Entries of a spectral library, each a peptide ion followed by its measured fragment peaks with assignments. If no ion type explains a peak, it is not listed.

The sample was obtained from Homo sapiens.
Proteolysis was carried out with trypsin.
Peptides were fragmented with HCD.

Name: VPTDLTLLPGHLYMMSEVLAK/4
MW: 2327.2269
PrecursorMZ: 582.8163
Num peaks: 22
110.072 30 H immonium
129.103 45 y1-18
147.113 43 y1
199.108 34 int(PT)
218.152 46 y2
331.236 42 y3
405.226 43 int(LPGH)
492.587 159 y13^3+
563.820 54 b11-18^2+
578.566 138 prec-17^4+
646.378 254 y6
661.342 130 y11^2+
701.889 191 b13-18^2+
722.410 511 b7-18
738.381 999 y13^2+
767.424 43 b14-18^2+
767.919 67 b14-18^2+ isotope
777.423 129 y7
794.918 67 y14^2+
835.497 52 b8-18
908.464 49 y8
1071.525 130 y9
Probability correct: 99%